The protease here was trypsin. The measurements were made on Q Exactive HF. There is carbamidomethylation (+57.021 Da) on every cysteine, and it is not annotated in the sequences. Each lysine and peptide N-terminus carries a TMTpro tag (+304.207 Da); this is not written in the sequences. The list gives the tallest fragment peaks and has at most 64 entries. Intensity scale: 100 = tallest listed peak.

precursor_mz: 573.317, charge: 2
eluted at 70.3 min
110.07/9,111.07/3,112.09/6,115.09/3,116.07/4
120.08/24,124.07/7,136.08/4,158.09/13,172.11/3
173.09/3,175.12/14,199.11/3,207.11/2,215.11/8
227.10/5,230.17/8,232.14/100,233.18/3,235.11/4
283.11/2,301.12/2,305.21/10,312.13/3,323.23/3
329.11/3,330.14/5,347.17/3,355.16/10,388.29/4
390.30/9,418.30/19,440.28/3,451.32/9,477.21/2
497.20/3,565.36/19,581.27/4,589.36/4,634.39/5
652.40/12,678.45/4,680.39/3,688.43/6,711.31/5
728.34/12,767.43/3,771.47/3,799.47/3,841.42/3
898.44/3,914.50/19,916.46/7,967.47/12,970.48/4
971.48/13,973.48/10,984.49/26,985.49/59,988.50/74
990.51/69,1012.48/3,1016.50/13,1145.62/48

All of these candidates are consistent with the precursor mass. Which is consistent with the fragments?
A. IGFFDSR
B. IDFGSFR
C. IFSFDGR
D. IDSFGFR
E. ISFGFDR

C, i.e. IFSFDGR. Number of matched b and y ions: 3 for A, 4 for B, 10 for C, 4 for D and 4 for E.

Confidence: 99%
Marked peaks: 232.14 -> y2; 1145.62 -> precursor; 120.08 -> imm. F; 565.36 -> b2; 914.50 -> b5; 418.30 -> b1; 175.12 -> y1; 158.09 -> y1-NH3; 652.40 -> b3; 728.34 -> y6; 305.21 -> intact tag; 390.30 -> a1; 215.11 -> y2-NH3; 112.09 -> imm. R-NH3; 330.14 -> y3-NH3; 711.31 -> y6-NH3; 634.39 -> b3-H2O; 581.27 -> y5; 497.20 -> int. FSFD; 771.47 -> a4; 799.47 -> b4; 347.17 -> y3; 477.21 -> y4-NH3